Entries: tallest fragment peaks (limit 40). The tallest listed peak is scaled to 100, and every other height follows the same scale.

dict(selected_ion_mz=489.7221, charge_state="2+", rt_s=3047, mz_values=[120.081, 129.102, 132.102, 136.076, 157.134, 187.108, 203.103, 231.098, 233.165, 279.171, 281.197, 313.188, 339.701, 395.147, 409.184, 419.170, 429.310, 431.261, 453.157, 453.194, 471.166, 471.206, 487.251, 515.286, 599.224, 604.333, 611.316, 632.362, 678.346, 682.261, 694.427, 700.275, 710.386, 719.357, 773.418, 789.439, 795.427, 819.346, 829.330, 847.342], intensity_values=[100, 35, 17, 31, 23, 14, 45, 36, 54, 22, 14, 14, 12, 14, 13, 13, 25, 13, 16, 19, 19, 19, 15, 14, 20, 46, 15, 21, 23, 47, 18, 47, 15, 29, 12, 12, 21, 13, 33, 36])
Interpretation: M(+15.99)EHGGATFI
Estimated probability: 99%
Close rivals: none
Chemical formula: C42H63N11O14S; Precursor mass error: +2.0 ppm; Bonds covered: 4 of 8; Protein match: Extracellular sulfatase Sulf-1 (SULF1, Q8IWU6); Location: 70-78; Protein's organism: Homo sapiens; Observed mass: 977.430 Da; Order not shown by the fragments: M1-G4, G5-A6
Assignments: 120.081 = imm F, 132.102 = y1, 279.171 = y2, 453.157 = b4-H2O, 471.166 = b4, 599.224 = b6, 682.261 = b7-H2O, 700.275 = b7, 819.346 = a8, 829.330 = b8-H2O, 847.342 = b8

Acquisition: Biological source: Homo sapiens. Protease: none. Source instrument: Orbitrap Ascend.